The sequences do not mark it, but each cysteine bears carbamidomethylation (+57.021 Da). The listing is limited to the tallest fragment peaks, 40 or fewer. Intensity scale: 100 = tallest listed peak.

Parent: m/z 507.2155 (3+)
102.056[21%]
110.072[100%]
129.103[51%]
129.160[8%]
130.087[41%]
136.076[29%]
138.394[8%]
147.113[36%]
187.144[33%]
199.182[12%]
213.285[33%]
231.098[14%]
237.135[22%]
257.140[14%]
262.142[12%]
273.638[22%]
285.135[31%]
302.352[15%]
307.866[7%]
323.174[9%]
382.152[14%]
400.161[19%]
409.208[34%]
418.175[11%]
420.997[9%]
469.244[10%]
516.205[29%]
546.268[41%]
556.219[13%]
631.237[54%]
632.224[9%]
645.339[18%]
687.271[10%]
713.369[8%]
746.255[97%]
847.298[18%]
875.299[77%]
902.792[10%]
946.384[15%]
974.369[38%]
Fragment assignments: y1 +K 147.113; y2 +D 262.142; y3 +F 409.208; y4 +H 546.268; y4++ 273.638; y5 +V 645.339; y5++ 323.174; b4 516.205; b5 +D 631.237; b6 +D 746.255; b7 +E 875.299; b8 +V 974.369; b9++ +H 556.219; b11++ +FD 687.271; y1-H2O 129.103; y1-NH3 130.087; VH internal 237.135; HF-CO internal 257.140; HF internal 285.135; HFD internal 400.161; imm(E) 102.056; imm(H) 110.072
Putative peptide: (+27.99)-SREDDDEVHFDK (confidence 70%) or S(+27.99)REDDDEVHFDK (confidence 10%) or another sequence or form (confidence 20%)
These differ only in where the modification sits.
Protein match: ATP-dependent RNA helicase MSS116, mitochondrial (MSS116, P15424)

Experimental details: The sample is from Saccharomyces cerevisiae. Complexome profiling of yeast mitochondria: digitonin-solubilised mitochondrial protein assemblies were separated by blue native gel electrophoresis, the gel lane was cryo-sliced into 0.3 mm slices and each slice was analysed by quantitative LC-MS to build abundance-mass profiles for the mitochondrial proteome. The profiles were used to find assemblies and quality-control factors at the protein import gate. Protease used: trypsin. The experiment used Orbitrap Exploris 480 as its mass spectrometer.